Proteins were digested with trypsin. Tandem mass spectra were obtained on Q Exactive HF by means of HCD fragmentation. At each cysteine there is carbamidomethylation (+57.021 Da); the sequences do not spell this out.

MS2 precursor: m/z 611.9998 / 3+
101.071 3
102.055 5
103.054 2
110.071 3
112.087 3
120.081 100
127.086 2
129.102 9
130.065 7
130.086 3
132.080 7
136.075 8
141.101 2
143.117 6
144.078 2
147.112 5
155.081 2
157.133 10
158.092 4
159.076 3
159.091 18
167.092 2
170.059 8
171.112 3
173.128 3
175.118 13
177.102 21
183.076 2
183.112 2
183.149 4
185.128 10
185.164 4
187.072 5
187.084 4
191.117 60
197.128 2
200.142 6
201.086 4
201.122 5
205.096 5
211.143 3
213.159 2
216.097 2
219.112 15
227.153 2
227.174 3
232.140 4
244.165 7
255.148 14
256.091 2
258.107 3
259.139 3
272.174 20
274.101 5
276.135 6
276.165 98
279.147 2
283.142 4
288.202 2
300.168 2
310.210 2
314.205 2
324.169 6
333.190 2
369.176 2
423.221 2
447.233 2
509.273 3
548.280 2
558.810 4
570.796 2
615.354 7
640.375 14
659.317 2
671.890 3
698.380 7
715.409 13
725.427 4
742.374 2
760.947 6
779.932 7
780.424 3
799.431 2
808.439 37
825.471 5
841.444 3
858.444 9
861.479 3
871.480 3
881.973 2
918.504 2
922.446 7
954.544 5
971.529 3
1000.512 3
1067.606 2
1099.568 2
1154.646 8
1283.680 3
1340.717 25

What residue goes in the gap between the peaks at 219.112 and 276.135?
That is a gap of 57.023, so it matches glycine (G) (residue mass 57.021).

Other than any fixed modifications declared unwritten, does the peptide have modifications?
No modifications to list.

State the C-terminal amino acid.
Arginine, symbol R.

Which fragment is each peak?
102.055: imm(E), 112.087: imm(R-17), 120.081: imm(F), 136.075: imm(Y), 158.092: y1-17, 159.076: int GE-28, 173.128: int SL-28, 175.118: y1, 177.102: int FG-28, 183.112: int SL-18, 183.149: int PI-28, 185.164: int LV-28, 187.072: int GE, 191.117: a2, 201.122: int SL, 205.096: int FG, 211.143: int PI, 213.159: int LV, 219.112: b2, 227.174: int LL, 256.091: int GES-18, 259.139: y2-17, 274.101: int GES, 276.135: b3, 276.165: y2, 314.205: int SLL, 423.221: int PPID, 509.273: y8^2, 558.810: y9^2, 615.354: y10^2, 671.890: y11^2, 698.380: y6, 715.409: y12^2, 799.431: b8-18, 808.439: y14^2, 881.973: y15^2, 1000.512: y8-17

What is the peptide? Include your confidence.
AFGESLLVYRPPIDTR [very high]

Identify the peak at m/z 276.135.
m/z 276.135 is labelled b3, which refers to the first 3 residues (AFG), charge 1+.

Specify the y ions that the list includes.
y1, y2, y6, y8, y9, y10, y11, y12, y14 and y15.